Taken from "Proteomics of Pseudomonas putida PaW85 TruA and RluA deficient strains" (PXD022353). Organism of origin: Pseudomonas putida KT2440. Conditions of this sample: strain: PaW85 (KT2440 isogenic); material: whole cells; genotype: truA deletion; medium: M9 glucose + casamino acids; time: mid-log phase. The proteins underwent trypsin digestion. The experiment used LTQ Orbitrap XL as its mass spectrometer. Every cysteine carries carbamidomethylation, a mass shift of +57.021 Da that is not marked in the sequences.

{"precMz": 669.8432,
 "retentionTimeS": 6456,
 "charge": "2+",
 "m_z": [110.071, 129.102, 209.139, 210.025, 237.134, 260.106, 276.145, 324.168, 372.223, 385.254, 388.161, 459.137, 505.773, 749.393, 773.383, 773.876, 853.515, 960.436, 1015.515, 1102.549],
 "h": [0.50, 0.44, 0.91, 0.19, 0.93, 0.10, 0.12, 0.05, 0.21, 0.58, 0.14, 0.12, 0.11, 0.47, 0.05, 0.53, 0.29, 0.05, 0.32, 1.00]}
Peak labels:
y3+ +PLR	385.254
y9+	1015.515
y10+ +S	1102.549
b2+ +HV	237.134
b3+ +S	324.168
a2+	209.139
H immonium	110.071
ID: HVSPAFAEDPLR (very likely, 90%)
Formula: C60H91N17O18
Calculated mass: 1337.6728 Da
Precursor error: -0.7 ppm
Explained intensity: 60%
Protein: Multifunctional CCA protein (cca, Q88QU2)
Protein's organism: Pseudomonas putida
Residues the ladder does not order: H1-V2, P4-D9, P10-R12